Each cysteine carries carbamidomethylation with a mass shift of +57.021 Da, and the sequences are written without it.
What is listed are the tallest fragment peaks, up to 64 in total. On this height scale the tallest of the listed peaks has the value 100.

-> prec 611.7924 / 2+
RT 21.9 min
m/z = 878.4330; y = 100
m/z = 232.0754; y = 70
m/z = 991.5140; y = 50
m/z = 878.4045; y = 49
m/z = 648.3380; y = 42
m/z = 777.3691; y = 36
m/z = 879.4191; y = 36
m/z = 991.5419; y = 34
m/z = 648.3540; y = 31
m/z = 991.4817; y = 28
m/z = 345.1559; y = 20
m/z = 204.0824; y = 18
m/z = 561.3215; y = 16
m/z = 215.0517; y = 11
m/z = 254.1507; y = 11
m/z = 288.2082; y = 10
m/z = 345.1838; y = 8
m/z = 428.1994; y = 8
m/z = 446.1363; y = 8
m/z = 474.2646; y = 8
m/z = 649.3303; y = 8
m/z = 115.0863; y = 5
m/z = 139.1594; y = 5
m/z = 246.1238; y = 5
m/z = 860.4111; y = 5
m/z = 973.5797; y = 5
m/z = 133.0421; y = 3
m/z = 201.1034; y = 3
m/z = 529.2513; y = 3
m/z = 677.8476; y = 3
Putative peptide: ACITESSGEIR (very strong, 99%)
Modifications: only the fixed ones
Chemical formula: C48H83N15O20S
Error: +3.5 ppm
Intensity explained: 62%
Precursor neutral mass: 1221.570 Da
Stretches of unproven order: A1-C2, G8-E9, I10-R11
What each peak is:
imm(C(cam))	133.04
a2+	204.08
b2+	232.08
y2+	288.21
b3+	345.16
b4-H2O+	428.20
y4+	474.26
y5+	561.32
y6+	648.34
y6+ iso1	649.33
y7+	777.37
y8-H2O+	860.41
y8+	878.43
y9+	991.51

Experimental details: The specimen is from Vitis vinifera. Proteolytic enzyme: trypsin. Analysis was carried out on TripleTOF 6600.